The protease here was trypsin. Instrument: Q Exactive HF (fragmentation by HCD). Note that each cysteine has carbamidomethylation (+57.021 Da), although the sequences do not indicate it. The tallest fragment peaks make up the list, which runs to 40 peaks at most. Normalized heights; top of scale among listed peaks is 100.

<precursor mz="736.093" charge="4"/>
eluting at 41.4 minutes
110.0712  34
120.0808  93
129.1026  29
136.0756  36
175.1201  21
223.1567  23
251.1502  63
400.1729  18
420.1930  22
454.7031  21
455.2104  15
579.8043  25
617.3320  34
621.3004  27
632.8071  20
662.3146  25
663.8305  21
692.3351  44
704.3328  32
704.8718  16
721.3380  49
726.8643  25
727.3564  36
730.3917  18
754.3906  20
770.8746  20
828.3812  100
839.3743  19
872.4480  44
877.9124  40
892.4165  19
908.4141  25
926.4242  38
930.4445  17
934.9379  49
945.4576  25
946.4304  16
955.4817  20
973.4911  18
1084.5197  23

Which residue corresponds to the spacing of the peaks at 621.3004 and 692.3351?
Gap of 71.0347 observed, consistent with residue mass 71.0371 for alanine (A).

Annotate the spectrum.
y1 +R 175.1201, y6 617.3320, y7 +H 754.3906, y9 +NS 955.4817, y10 +E 1084.5197, y12++ +EL 663.8305, y13++ +D 721.3380, y14++ +V 770.8746, y15++ +D 828.3812, y16++ +V 877.9124, y17++ +N 934.9379, b2 +HL 251.1502, b6 621.3004, b7 +A 692.3351, b8 +M[Oxidation] 839.3743, b8++ 420.1930, y17-NH3++ 926.4242, b9-H2O++ 454.7031, a2 223.1567, immonium H 110.0712, immonium F 120.0808

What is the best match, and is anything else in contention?
1) HLPSADAM[Oxidation]SFNVDVDELENSHGATNVR (confidence 0.99)

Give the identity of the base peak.
The peak at m/z 828.3812 belongs to y15++, i.e. the last 15 residues (DVDELENSHGATNVR), charge 2+.

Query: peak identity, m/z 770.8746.
The signal at m/z 770.8746 corresponds to y14++, namely the last 14 residues (VDELENSHGATNVR), charge 2+.

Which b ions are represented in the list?
b2, b6, b7 and b8.